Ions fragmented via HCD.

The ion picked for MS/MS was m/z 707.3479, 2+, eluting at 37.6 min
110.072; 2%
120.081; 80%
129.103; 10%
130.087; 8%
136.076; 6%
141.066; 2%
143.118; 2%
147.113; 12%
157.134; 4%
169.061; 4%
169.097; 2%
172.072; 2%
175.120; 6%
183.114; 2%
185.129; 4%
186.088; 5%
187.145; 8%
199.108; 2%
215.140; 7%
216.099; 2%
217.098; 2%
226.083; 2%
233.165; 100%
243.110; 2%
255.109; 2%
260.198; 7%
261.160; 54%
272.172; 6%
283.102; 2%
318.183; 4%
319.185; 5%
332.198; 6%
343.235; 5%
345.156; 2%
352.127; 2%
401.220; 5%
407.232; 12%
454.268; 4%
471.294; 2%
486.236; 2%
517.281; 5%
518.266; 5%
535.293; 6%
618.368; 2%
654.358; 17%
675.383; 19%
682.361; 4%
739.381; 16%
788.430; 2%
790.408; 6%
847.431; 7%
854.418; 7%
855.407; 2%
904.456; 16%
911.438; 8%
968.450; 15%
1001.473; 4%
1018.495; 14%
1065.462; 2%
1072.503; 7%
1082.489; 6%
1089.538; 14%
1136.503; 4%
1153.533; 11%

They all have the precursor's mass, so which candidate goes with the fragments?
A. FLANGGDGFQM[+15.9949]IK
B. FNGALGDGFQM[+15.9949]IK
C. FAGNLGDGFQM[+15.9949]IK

The answer is FLANGGDGFQM[+15.9949]IK, option A.

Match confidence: high, 99%
Fragment assignments:
120.081 → immonium F
129.103 → y_1-H2O+
130.087 → y_1-NH3+
147.113 → y_1+
157.134 → LA-CO internal
172.072 → NG internal
185.129 → LA internal
186.088 → AN internal
233.165 → a_2+
243.110 → ANG internal
260.198 → y_2+
261.160 → b_2+
332.198 → b_3+
343.235 → y_3-CH4SO+
407.232 → y_3+
471.294 → y_4-CH4SO+
486.236 → b_5-NH3+
517.281 → y_4-H2O+
518.266 → y_4-NH3+
535.293 → y_4+
675.383 → y_6-CH4SO+
682.361 → y_5+
739.381 → y_6+
790.408 → y_7-CH4SO+
847.431 → y_8-CH4SO+
854.418 → y_7+
904.456 → y_9-CH4SO+
911.438 → y_8+
968.450 → y_9+
1018.495 → y_10-CH4SO+
1065.462 → y_10-NH3+
1082.489 → y_10+
1089.538 → y_11-CH4SO+
1153.533 → y_11+